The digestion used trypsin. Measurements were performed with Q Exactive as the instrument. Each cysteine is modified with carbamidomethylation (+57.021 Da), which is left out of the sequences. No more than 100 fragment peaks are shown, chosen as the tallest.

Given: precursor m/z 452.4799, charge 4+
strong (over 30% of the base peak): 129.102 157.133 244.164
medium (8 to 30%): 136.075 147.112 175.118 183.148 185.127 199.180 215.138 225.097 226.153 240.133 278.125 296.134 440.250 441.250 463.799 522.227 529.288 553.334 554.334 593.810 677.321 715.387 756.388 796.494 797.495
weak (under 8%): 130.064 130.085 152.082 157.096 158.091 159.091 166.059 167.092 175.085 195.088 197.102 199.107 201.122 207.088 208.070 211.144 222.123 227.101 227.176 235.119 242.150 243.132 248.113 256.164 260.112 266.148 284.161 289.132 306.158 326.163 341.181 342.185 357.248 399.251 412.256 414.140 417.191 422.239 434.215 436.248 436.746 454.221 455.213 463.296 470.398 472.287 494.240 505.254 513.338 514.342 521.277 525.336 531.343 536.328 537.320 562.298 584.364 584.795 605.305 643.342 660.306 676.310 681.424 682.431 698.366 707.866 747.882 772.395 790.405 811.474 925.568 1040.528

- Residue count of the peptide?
  It has 15 residues.

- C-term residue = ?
  Arginine, R.

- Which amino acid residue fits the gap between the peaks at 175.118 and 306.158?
  Gap: 131.040 | Match: methionine (M) | Residue mass: 131.040

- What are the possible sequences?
  ASHPEVEWRPIAQMR
ID confidence: 99%
Close rivals: none

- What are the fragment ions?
  * 175.118 = y1
* 306.158 = y2
* 434.215 = y3
* 505.254 = y4
* 715.387 = y6
* 436.248 = y7^2
* 529.288 = y8^2
* 593.810 = y9^2
* 643.342 = y10^2
* 707.866 = y11^2
* 756.388 = y12^2
* 296.134 = b3
* 522.227 = b5
* 158.091 = y1-NH3
* 289.132 = y2-NH3
* 417.191 = y3-NH3
* 698.366 = y6-NH3
* 747.882 = y12-NH3^2
* 278.125 = b3-H2O
* 455.213 = internal-PEVE
* 159.091 = imm W
* 436.746 = y7^2+i

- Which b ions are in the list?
  b3 and b5.

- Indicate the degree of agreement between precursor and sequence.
  Referenced to the computed m/z of 452.4822, the error is -5.0 ppm.